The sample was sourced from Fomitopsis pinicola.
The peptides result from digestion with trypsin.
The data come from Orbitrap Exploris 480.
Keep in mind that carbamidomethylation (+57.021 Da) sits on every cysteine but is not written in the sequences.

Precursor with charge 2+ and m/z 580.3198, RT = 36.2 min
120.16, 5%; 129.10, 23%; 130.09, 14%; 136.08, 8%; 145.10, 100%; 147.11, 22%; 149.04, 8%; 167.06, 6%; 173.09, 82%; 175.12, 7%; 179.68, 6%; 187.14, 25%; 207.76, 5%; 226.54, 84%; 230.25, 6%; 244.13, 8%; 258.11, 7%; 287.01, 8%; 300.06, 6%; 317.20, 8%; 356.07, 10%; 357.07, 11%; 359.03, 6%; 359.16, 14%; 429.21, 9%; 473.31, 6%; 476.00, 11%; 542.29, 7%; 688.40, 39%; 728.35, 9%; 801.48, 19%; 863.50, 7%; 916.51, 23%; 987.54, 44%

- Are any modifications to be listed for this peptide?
  No.

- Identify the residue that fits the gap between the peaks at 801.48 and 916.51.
  The observed gap, 115.03, agrees with the residue mass of aspartate (D), 115.03.

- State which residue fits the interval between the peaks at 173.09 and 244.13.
  Gap of 71.04 observed, consistent with residue mass 71.04 for alanine (A).

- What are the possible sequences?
  TAADITNNVIK
Conf.: 0.99

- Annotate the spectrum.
  129.10 = y1-H2O; 130.09 = y1-NH3; 145.10 = a2; 147.11 = y1; 173.09 = b2; 244.13 = b3; 258.11 = AAD internal; 359.16 = b4; 429.21 = TNNV internal; 473.31 = y4; 688.40 = y6; 801.48 = y7; 916.51 = y8; 987.54 = y9

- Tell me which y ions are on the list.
  y1, y4, y6, y7, y8 and y9.

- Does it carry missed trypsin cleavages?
  There are none.

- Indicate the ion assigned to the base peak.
  The ion at m/z 145.10 is a2, corresponding to the first 2 residues (TA), charge 1+, minus CO.